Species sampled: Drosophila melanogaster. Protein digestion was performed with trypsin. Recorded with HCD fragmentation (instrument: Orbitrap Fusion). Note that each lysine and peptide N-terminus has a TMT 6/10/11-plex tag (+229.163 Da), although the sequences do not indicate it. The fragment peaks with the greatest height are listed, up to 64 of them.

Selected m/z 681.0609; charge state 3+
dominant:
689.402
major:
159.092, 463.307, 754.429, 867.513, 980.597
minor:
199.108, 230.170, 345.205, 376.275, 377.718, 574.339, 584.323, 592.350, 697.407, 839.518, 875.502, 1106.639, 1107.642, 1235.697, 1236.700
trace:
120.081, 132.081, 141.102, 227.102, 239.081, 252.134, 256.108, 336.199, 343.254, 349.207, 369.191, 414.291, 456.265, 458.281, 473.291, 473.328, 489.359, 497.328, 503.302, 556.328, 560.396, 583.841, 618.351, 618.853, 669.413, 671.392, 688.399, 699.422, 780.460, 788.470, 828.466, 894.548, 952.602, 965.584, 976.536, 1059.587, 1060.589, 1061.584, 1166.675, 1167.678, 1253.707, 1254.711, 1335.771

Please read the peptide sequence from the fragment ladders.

Taking the precursor at m/z 681.0609 with its charge of 3+, we get a neutral mass of 2040.161 Da.

Take water plus a proton (19.018) as the start and read the y series from the C-terminus:
y1 376.275: +357.257 = K(+229.16)
y2 463.307: +87.032 = S
y3 592.350: +129.043 = E
y4 689.402: +97.052 = P
y5 788.470: +99.068 = V
y6 875.502: +87.032 = S
y7 1061.584: +186.082 = W
Last y -> MH+ (whole peptide): 979.58 = an unassigned stretch

The b series goes from the N-terminus, and its starting value is a proton (1.007):
b2 456.265: +455.258 = a mass that would fit E + P, after taking off the terminal +229.16
b3 584.323: +128.058 = Q
b4 697.407: +113.084 = L/I
b5 754.429: +57.022 = G
b6 867.513: +113.084 = L/I
b7 980.597: +113.084 = L/I
b8 1166.675: +186.078 = W
b9 1253.707: +87.032 = S

So far the sequence reads [455.258 Da]QLGLLWSVPESK, with masses in place of the unread parts. L is written for L/I.

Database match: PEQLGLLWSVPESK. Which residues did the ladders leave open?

455.258 Da is [TMT6plex]-PE, whose residues add up to 455.258.
Total: 2040.166 Da calculated, 2040.161 Da from the precursor.

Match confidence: secure
Peak annotations:
689.402: y(4)
867.513: b(6)
754.429: b(5)
463.307: y(2)
980.597: b(7)
159.092: imm W
230.170: intact tag
592.350: y(3)
345.205: y(4)²⁺
376.275: y(1)
1236.700: b(9)-H2O M+1
584.323: b(3)
839.518: a(6)
697.407: b(4)
1235.697: b(9)-H2O
199.108: internal PE-CO
875.502: y(6)
574.339: y(3)-H2O
456.265: b(2)
227.102: internal PE
788.470: y(5)
1254.711: b(9) M+1
1061.584: y(7)
952.602: a(7)
671.392: y(4)-H2O
1253.707: b(9)
669.413: a(4)
336.199: y(4)-H2O²⁺
1166.675: b(8)
556.328: a(3)